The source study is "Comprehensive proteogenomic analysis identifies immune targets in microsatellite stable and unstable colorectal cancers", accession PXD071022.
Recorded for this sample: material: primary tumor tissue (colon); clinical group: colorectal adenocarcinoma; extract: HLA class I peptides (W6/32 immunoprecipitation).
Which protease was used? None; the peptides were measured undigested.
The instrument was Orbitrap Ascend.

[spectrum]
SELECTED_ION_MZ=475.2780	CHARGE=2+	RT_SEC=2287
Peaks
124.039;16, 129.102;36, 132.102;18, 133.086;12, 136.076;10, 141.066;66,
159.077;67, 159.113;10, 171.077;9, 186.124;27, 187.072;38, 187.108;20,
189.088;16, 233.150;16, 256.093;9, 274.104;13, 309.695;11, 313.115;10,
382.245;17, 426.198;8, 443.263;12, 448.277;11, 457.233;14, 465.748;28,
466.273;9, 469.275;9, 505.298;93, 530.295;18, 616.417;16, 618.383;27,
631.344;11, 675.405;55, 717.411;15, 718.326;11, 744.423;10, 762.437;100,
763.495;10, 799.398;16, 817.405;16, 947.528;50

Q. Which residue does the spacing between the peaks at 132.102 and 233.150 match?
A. Measured gap 101.048 versus residue mass 101.048: a match to threonine (T).

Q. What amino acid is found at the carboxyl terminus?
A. Leucine or isoleucine, L/I.

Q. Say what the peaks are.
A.
132.102,y1
233.150,y2
616.417,y5
382.245,y6^2+
187.072,b2
717.411,b6
159.077,a2
466.273,p-18^2+

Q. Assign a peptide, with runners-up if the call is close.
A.
- GEFVRKTL: 0.95
Looks chimeric with: GESGLGKSTL, 2+, precursor 474.75. Ions: b3 274.104, y4 448.277, y5 505.298, y6 618.383, y7 675.405, y8 762.437, b9 817.405